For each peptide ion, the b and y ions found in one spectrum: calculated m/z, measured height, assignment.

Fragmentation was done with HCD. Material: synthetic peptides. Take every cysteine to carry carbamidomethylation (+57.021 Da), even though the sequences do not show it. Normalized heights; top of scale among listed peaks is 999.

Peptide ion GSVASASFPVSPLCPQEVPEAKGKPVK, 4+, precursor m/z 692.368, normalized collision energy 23
147.113	74	y1
244.129	79	b3
315.166	147	b4
343.234	66	y3
364.245	33	y7^2
402.198	57	b5
469.605	188	y13^3
473.235	45	b6
477.293	77	y9^2
522.948	142	y14^3
526.827	50	y10^2
528.350	27	y5
560.267	36	b7
592.994	463	y16^3
622.005	363	y17^3
687.378	890	y19^3
703.904	999	y13^2
707.336	132	b8
736.401	117	y20^3
783.919	249	y14^2
789.091	46	y22^3
818.102	45	y23^3
840.461	73	y15^2
888.987	449	y16^2
903.457	63	b10
932.503	414	y17^2
953.578	148	y9
982.038	90	y18^2
990.489	86	b11
1030.564	304	y19^2
1200.626	29	b13

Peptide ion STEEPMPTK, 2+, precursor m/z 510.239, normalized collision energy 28
147.113	73	y1
189.087	382	b2
248.160	43	y2
287.157	97	y5^2
318.130	88	b3
345.213	676	y3
416.199	16	y7^2
447.172	76	b4
466.723	53	y8^2
476.254	63	y4
544.225	15	b5
573.307	999	y5
675.265	15	b6
702.349	332	y6
831.392	912	y7
932.439	37	y8

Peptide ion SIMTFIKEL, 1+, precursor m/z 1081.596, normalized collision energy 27
332.164	80	b3
389.239	495	y3
433.212	213	b4
502.324	224	y4
580.280	406	b5
693.364	288	b6
881.480	138	y7
950.502	999	b8

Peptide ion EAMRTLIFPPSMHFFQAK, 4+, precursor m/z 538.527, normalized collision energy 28
147.113	56	y1
218.150	25	y2
351.684	7	b6^2
389.206	6	y6^2
397.199	174	y10^3
446.222	22	y11^3
493.277	27	y4
498.242	21	y8^2
546.768	297	y9^2
589.276	11	b5
595.295	999	y10^2
607.327	10	y15^3
640.345	36	y5
651.008	32	y16^3
668.829	147	y11^2
702.360	98	b6
777.404	30	y6
815.444	128	b7
908.445	9	y7
962.513	24	b8
995.477	27	y8
1092.530	116	y9
1189.582	24	y10

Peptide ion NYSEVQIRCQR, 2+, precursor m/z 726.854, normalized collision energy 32
175.119	600	y1
278.114	715	b2
303.178	140	y2
365.146	175	b3
430.730	53	y6^2
463.208	397	y3
480.264	999	y7^2
494.188	270	b4
544.785	110	y8^2
588.301	298	y9^2
593.257	96	b5
619.309	104	y4
669.833	225	y10^2
721.315	49	b6
732.393	57	y5
834.399	41	b7
860.452	110	y6
990.500	184	b8
1088.563	34	y8
1150.531	46	b9
1175.595	100	y9
1278.590	290	b10

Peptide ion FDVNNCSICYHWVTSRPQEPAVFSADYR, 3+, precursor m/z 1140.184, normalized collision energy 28
175.119	70	y1
263.103	146	b2
338.182	999	y2
362.171	50	b3
453.209	15	y3
476.214	38	b4
524.246	11	y4
590.257	57	b5
611.278	19	y5
690.333	11	y12^2
750.288	29	b6
758.347	27	y6
768.384	36	y13^2
811.900	52	y14^2
837.320	10	b7
862.424	227	y15^2
911.958	182	y16^2
1004.997	316	y17^2
1020.446	149	b16^2
1025.505	109	y9
1073.527	232	y18^2
1133.002	9	b18^2
1154.548	17	y10
1155.059	150	y19^2
1197.523	26	b19^2
1235.074	322	y20^2
1282.606	17	y11
1291.616	100	y21^2
1331.102	13	b22^2
1335.132	193	y22^2
1379.659	70	y12
1415.147	123	y23^2
1472.169	69	y24^2
1529.190	47	y25^2
1541.185	81	b26^2
1578.724	12	y26^2
1596.636	15	b12
1695.704	12	b13

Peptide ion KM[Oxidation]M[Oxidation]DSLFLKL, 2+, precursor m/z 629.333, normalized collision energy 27
132.102	39	y1
260.197	552	y2
276.138	35	b2
373.281	115	y3
443.196	29	b7^2
499.738	29	b8^2
520.349	54	y4
538.200	79	b4
563.785	72	b9^2
565.285	50	y9^2
720.465	81	y6
738.316	189	b6
885.384	428	b7
982.528	74	y8
998.469	999	b8
1129.563	100	y9